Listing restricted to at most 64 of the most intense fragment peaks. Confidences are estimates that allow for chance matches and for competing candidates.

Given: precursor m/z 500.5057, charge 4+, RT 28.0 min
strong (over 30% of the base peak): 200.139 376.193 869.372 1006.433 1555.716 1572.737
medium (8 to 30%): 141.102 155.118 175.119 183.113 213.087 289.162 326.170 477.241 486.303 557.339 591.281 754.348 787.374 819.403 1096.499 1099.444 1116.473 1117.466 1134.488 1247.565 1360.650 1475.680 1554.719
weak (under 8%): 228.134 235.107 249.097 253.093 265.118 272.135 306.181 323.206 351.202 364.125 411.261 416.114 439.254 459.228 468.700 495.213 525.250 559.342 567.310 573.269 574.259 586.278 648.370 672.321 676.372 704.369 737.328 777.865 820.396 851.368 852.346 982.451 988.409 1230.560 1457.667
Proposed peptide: NIAKPDLLQHDYNTSNR (0.99)
Modified residues: none
Elemental formula: C85H135N27O29
Calculated monoisotopic mass: 1997.9919 Da
Share of listed intensity explained: 75%
Bond coverage: 14 of 16
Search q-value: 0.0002
Protein: TATA-binding protein interacting (TIP20) domain-containing protein (SMACR_07972, A0A8S8ZMD9)
Protein positions: 41-57
Protein's organism: Sordaria macrospora
Observed mass: 1997.994 Da
Cleavage: one end was not made by the enzyme
Interpreted peaks: 175.119 = y1, 289.162 = y2, 376.193 = y3, 477.241 = y4, 591.281 = y5, 754.348 = y6, 869.372 = y7, 1006.433 = y8, 1134.488 = y9, 1247.565 = y10, 1360.650 = y11, 1475.680 = y12, 1572.737 = y13, 228.134 = b2, 272.135 = y2-NH3, 459.228 = y4-H2O, 573.269 = y5-H2O, 574.259 = y5-NH3, 737.328 = y6-NH3, 851.368 = y7-H2O, 852.346 = y7-NH3, 988.409 = y8-H2O, 495.213 = y8-NH3 2+, 1116.473 = y9-H2O, 1117.466 = y9-NH3, 1230.560 = y10-NH3, 672.321 = y11-NH3 2+, 1457.667 = y12-H2O, 1554.719 = y13-H2O, 1555.716 = y13-NH3, 777.865 = y13-H2O 2+, 200.139 = a2, 213.087 = internal PD, 253.093 = internal HD, 326.170 = internal PDL, 439.254 = internal PDLL, 567.310 = internal PDLLQ, 704.369 = internal PDLLQH

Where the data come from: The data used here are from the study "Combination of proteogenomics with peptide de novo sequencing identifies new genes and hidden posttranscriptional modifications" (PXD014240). Taxon: Sordaria macrospora. The sample: strain: R19027 (wild type); genotype: wild type; genome: PRJNA391581; material: mycelium; time: 7 days; medium: BMM liquid medium; method: trypsin digestion, pH 8. Digestion: trypsin.